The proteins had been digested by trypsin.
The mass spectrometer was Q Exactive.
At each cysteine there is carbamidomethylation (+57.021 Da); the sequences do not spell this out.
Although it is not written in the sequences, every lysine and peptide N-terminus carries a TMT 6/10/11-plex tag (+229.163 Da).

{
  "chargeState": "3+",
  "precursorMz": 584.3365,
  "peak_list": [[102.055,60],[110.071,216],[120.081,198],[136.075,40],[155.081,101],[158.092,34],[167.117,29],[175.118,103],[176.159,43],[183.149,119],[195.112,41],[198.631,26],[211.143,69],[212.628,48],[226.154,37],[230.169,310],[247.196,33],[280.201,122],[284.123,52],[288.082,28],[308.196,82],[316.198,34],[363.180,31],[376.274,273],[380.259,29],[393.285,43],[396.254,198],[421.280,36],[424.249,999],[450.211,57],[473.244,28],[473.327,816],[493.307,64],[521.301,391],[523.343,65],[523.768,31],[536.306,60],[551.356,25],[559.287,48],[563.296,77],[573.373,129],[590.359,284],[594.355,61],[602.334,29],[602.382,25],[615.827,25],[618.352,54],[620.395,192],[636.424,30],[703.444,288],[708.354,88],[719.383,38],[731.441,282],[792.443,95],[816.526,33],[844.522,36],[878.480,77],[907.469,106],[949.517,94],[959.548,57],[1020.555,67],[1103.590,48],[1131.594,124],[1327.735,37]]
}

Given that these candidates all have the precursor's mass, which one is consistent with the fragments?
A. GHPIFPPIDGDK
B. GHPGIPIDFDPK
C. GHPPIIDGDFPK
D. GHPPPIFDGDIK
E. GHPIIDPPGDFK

GHPPIIDGDFPK, option C. Ion matches (b and y): 6 for A, 6 for B, 15 for C, 6 for D and 8 for E.

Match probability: 99%
Identified fragments:
ion	m/z
y1	376.274
y2	473.327
y3	620.395
y5	792.443
y6	907.469
y7	1020.555
y10	1327.735
b2	424.249
b2²⁺	212.628
b3	521.301
b4	618.352
b5	731.441
b6	844.522
b7	959.548
b9	1131.594
y3-H2O	602.382
a2	396.254
a3	493.307
a4	590.359
a5	703.444
a6	816.526
PP-CO internal	167.117
PI-CO internal	183.149
PP internal	195.112
PI internal	211.143
DGD internal	288.082
PPI internal	308.196
PPII internal	421.280
PPIID internal	536.306
immonium H	110.071
immonium F	120.081
cleaved tag	230.169